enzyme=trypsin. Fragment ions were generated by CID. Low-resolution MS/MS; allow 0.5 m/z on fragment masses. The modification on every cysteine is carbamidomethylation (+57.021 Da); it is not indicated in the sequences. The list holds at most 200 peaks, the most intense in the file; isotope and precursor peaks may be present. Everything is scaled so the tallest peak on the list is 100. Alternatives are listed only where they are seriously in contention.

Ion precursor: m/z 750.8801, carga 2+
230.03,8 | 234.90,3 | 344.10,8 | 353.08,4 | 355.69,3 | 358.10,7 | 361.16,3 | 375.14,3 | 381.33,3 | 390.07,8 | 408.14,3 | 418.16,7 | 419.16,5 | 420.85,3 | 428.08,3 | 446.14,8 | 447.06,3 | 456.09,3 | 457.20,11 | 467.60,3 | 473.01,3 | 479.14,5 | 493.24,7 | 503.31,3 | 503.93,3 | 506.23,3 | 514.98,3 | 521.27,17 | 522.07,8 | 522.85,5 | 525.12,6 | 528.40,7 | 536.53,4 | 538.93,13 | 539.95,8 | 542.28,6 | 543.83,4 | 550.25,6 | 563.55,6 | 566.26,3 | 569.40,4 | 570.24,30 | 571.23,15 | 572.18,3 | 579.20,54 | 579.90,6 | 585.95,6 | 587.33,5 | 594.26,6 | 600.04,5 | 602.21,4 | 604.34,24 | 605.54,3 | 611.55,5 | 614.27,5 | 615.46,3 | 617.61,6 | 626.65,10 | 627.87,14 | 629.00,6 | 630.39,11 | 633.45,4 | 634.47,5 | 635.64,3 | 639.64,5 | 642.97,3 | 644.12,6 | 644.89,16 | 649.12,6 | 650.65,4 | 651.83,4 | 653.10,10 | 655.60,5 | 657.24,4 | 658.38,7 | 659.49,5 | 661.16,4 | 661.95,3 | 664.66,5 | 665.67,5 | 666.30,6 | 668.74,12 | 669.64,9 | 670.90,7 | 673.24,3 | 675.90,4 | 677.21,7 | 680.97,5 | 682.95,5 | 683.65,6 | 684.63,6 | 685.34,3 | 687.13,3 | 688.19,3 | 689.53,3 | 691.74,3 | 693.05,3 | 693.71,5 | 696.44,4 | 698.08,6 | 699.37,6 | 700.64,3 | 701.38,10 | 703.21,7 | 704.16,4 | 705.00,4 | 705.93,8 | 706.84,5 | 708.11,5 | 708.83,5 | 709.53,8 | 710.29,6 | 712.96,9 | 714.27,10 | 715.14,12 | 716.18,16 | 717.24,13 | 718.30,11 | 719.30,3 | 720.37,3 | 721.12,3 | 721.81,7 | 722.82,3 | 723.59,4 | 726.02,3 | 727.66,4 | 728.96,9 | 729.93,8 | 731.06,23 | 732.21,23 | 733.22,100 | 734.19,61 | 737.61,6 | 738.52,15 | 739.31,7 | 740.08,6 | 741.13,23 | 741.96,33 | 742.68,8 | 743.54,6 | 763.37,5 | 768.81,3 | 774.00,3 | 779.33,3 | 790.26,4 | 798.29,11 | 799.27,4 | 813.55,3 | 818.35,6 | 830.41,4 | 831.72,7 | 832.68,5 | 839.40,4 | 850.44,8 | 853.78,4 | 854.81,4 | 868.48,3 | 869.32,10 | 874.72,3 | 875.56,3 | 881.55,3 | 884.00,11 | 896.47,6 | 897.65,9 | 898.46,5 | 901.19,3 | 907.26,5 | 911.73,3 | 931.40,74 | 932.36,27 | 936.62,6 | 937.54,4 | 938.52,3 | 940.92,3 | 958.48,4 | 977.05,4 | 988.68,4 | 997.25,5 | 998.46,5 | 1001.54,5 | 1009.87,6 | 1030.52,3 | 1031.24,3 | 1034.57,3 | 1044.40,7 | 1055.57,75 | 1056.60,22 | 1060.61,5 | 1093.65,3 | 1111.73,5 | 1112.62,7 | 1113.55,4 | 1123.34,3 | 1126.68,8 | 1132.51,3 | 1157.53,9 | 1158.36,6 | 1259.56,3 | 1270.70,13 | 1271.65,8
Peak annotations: 446.14: y4+; 763.37: y7+ +SDD; 931.40: y9+ +PA; 1157.53: y11+ +LL; 579.20: y11++; 344.10: b3+ +IDD; 457.20: b4+ +L; 570.24: b5+ +L; 738.52: b7+ +PA; 1055.57: b10+ +SDD; 1126.68: b11+ +A; 741.96: precursor-H2O++; 447.06: y4+ isotope; 571.23: b5+ isotope; 932.36: y9+ isotope; 1056.60: b10+ isotope; 1158.36: y11+ isotope
Matches:
* IDDLLPASDDAISR: 0.98
Modifications: none; Error: -0.7 ppm; Intensity explained: 25%; Cleavages seen: 6 of 13; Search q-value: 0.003; Measured neutral mass: 1499.746 Da; Order taken from the database: I1-D3, P6-A7, S8-D10, I12-R14